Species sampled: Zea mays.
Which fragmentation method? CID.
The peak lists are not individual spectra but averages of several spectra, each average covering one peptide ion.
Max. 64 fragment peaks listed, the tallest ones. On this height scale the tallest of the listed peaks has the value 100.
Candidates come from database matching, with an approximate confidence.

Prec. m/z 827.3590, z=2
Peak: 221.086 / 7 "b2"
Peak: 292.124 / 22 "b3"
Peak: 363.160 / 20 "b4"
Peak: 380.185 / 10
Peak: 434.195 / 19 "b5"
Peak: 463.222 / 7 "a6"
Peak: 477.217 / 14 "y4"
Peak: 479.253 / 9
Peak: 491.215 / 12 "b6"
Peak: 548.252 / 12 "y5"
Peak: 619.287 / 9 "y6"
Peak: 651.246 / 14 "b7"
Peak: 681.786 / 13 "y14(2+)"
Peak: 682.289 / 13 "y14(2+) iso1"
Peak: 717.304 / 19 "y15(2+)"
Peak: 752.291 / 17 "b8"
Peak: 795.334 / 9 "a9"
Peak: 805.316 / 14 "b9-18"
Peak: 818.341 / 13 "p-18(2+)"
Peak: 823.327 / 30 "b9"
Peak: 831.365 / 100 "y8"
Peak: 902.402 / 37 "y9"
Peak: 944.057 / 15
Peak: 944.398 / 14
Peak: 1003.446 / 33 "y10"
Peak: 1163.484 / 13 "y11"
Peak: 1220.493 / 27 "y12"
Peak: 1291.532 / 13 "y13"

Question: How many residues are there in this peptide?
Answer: Residues: 17.

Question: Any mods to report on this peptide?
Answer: Modified: yes (carbamidomethylation on C7 and carbamidomethylation on C15).

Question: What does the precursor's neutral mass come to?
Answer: Neutral mass: 1652.703 Da; formula: (m/z − 1.00728) × 2.

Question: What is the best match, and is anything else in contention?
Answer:
#1 GYAAAGC[Carbamidomethyl]TAPDAAAC[Carbamidomethyl]AR (0.99)

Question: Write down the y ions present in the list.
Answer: y4, y5, y6, y8, y9, y10, y11, y12, y13, y14 and y15.

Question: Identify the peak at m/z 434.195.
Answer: m/z 434.195, ion b5, the first 5 residues (GYAAA), charge 1+.

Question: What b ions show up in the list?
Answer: b2, b3, b4, b5, b6, b7, b8 and b9.